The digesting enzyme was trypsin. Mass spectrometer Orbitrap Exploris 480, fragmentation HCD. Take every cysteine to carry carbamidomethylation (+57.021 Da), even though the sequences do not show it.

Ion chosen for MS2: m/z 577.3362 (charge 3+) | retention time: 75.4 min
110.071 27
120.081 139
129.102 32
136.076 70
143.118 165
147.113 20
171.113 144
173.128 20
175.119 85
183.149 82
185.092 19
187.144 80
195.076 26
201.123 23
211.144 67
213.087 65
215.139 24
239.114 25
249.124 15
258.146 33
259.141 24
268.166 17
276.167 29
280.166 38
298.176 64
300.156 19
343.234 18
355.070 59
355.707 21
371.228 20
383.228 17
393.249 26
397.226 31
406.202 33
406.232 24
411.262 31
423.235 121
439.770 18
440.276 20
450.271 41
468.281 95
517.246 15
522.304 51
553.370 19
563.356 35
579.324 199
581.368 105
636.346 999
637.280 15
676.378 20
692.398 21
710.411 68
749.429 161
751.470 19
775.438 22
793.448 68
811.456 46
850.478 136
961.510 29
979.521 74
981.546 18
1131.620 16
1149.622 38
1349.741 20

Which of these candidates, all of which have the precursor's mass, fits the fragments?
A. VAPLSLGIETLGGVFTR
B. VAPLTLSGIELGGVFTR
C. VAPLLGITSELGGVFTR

A
The counts of b and y ions that match are 16 for A, 11 for B and 11 for C.

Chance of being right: 99%
Explained peaks:
y(1) 175.119
y(2) 276.167
y(3) 423.235
y(4) 522.304
y(5) 579.324
y(6) 636.346
y(7) 749.429
y(8) 850.478
y(9) 979.521
y(11) 1149.622
y(13) 1349.741
b(2) 171.113
b(3) 268.166
b(5) 468.281
b(6) 581.368
b(8) 751.470
y(2)-NH3 259.141
y(9)-H2O 961.510
y(11)-H2O 1131.620
b(5)-H2O 450.271
b(6)-H2O 563.356
a(2) 143.118
a(6) 553.370
internal-LS-CO 173.128
internal-PL-CO 183.149
internal-TL-CO 187.144
internal-LS 201.123
internal-PL 211.144
internal-TL 215.139
internal-FT 249.124
internal-SLG 258.146
internal-PLS-H2O 280.166
internal-PLS 298.176
internal-GIE 300.156
internal-LSLG 371.228
internal-PLSL 411.262
imm(F) 120.081